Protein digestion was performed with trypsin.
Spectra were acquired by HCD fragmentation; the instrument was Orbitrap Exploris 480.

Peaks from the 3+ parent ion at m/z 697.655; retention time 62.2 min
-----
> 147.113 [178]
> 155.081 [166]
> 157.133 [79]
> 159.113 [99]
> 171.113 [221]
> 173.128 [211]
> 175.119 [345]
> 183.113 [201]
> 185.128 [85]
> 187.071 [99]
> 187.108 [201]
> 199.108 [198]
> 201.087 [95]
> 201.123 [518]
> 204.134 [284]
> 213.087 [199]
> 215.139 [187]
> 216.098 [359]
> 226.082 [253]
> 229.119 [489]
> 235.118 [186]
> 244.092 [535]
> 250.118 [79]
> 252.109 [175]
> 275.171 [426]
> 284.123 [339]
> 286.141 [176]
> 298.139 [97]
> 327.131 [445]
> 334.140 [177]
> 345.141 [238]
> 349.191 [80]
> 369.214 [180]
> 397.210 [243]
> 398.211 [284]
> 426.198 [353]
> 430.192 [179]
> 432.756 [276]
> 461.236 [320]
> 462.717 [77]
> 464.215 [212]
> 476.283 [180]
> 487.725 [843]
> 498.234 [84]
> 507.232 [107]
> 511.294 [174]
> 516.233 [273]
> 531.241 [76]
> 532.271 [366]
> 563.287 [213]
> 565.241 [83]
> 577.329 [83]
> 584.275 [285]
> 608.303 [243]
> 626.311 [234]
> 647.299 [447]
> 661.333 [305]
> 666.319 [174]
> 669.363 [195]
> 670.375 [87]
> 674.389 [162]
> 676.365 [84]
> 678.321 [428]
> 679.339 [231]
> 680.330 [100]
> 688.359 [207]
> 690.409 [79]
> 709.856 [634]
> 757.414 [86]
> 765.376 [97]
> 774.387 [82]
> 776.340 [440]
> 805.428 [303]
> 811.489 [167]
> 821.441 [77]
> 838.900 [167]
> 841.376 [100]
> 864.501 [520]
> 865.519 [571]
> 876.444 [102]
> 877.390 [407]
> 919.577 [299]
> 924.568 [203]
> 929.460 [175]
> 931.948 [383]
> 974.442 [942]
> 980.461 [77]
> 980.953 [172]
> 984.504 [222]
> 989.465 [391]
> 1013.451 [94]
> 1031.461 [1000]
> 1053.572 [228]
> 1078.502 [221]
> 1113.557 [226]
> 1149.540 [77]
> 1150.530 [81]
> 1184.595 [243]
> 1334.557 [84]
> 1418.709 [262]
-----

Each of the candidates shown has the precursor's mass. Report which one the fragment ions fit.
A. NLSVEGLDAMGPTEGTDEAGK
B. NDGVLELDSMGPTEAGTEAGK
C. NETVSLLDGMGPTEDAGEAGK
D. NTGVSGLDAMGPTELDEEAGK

The answer is NETVSLLDGMGPTEDAGEAGK, option C. Matches (b and y ions) = 4 for A, 3 for B, 18 for C and 5 for D.

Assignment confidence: 0.99
What each peak is: y1 (147.113), y2 (204.134), y3 (275.171), y5 (461.236), y6 (532.271), y7 (647.299), y8 (776.340), y9 (877.390), y10 (974.442), y10^2 (487.725), y11 (1031.461), y11^2 (516.233), y14 (1334.557), b2 (244.092), b3 (345.141), b5 (531.241), b7 (757.414), b9 (929.460), y2-NH3 (187.108), y9-H2O^2 (430.192), y11-H2O (1013.451), y11-H2O^2 (507.232), b2-H2O (226.082), b3-H2O (327.131), b4-H2O (426.198), b6-H2O (626.311), a2 (216.098), int(LDG) (286.141)